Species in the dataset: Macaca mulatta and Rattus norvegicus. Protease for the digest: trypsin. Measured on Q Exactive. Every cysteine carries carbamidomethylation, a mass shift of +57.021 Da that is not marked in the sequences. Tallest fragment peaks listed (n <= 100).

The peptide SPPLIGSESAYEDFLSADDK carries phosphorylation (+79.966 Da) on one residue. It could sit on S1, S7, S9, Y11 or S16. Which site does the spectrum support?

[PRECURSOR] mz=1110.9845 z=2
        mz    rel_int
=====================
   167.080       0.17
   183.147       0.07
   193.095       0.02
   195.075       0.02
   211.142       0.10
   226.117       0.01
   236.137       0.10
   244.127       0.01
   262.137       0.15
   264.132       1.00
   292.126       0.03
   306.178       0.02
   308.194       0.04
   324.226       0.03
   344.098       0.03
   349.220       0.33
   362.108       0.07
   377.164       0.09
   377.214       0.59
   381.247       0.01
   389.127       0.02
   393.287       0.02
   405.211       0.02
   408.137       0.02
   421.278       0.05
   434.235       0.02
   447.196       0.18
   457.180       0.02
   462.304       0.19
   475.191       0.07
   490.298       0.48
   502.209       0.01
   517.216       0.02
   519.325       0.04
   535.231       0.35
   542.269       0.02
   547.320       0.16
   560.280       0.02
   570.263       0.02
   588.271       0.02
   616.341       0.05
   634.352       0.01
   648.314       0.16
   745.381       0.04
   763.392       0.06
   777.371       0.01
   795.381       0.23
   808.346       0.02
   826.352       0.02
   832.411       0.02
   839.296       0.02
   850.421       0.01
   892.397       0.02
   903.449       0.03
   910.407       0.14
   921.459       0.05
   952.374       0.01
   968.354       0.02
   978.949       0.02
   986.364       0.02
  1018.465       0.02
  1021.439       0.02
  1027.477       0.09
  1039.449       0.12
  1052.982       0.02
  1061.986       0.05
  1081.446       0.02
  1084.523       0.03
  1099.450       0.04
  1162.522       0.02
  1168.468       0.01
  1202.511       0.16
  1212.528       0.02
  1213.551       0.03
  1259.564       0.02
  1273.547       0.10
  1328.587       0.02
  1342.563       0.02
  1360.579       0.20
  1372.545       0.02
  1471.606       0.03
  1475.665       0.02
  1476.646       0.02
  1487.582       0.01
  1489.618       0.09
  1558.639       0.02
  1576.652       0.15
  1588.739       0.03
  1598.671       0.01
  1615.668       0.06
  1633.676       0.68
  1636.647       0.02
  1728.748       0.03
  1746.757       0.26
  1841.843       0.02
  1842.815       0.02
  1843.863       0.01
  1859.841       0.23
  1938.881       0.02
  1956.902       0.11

It is on S1, making the peptide S[Phospho]PPLIGSESAYEDFLSADDK. Looking at y15 at 1633.676, y16 at 1746.757 and y17 at 1859.841, the match is with S1, not with S7. There is a fit between y15 at 1633.676, y16 at 1746.757 and y17 at 1859.841 and S1, and none between y15 at 1633.676, y16 at 1746.757 and y17 at 1859.841 and S9. Evidence: y15 at 1633.676, y16 at 1746.757 and y17 at 1859.841. Fits S1. Does not fit Y11.

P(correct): 99%
Ions assigned: 264.132 is b3-H3PO4 | 1633.676 is y15 | 377.214 is b4-H3PO4 | 490.298 is b5-H3PO4 | 535.231 is y5 | 1746.757 is y16 | 1859.841 is y17 | 795.381 is y7 | 1360.579 is y12 | 447.196 is a4 | 167.080 is b2-H3PO4 | 1202.511 is y10 | 547.320 is b6-H3PO4 | 648.314 is y6 | 262.137 is y2 | 1576.652 is y14 | 910.407 is y8 | 1039.449 is y9 | 1956.902 is y18 | 1273.547 is y11 | 211.142 is PL internal | 377.164 is y3 | 1027.477 is y19^2 | 1489.618 is y13 | 183.147 is PL-CO internal | 362.108 is b3 | 475.191 is b4 | 1615.668 is y15-H2O | 763.392 is b8-H3PO4 | 1061.986 is precursor-H3PO4^2 | 421.278 is PPLI internal | 921.459 is b10-H3PO4 | 308.194 is PPL internal | 1084.523 is b11-H3PO4 | 1728.748 is y16-H2O | 324.226 is PLI internal | 344.098 is b3-H2O | 1471.606 is y13-H2O | 1588.739 is b15-H3PO4 | 1842.815 is y17-NH3 | 1841.843 is y17-H2O | 1328.587 is b13-H3PO4 | 978.949 is y18^2 | 1475.665 is b14-H3PO4 | 1021.439 is y9-H2O | 457.180 is b4-H2O | 389.127 is SADD internal | 517.216 is y5-H2O | 1938.881 is y18-H2O | 560.280 is a5 | 588.271 is b5 | 1558.639 is y14-H2O | 1018.465 is y19-H2O^2 | 570.263 is b5-H2O | 892.397 is y8-H2O | 1342.563 is y12-H2O | 408.137 is YED internal | 634.352 is b7-H3PO4 | 244.127 is y2-H2O | 850.421 is b9-H3PO4 | 777.371 is y7-H2O | 381.247 is PLIG internal